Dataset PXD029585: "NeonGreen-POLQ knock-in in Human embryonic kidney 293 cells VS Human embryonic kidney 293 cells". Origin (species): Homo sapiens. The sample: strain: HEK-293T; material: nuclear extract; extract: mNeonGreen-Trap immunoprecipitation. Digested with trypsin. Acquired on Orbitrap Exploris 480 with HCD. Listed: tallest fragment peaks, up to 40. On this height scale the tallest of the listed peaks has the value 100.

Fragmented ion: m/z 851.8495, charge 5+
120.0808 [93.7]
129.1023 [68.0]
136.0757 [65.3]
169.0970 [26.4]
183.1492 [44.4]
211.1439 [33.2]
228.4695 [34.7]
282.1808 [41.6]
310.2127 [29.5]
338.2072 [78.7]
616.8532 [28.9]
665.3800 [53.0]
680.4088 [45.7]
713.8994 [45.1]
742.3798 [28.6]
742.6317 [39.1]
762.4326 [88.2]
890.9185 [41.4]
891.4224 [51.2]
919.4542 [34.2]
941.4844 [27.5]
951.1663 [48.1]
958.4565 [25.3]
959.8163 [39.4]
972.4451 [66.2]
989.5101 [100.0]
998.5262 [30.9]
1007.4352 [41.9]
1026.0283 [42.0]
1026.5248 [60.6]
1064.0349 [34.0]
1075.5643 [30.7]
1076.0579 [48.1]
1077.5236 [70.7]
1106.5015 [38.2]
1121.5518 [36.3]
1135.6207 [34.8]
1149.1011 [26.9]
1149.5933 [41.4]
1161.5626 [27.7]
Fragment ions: 120.08 (immonium F) | 762.43 (y15^2+) | 1077.52 (b18^2+) | 972.45 (b16^2+) | 136.08 (immonium Y) | 665.38 (y13^2+) | 891.42 (b15^2+ isotope) | 680.41 (y6) | 713.90 (y14^2+) | 282.18 (LPA internal) | 890.92 (b15^2+) | 616.85 (y12^2+) | 1161.56 (b20^2+)
Top candidate: HRLTHMEPQDFSFPGYPLPALIPSPPPPPLGTSPPLTPR
P(correct): 60%
Measured neutral mass: 4254.211 Da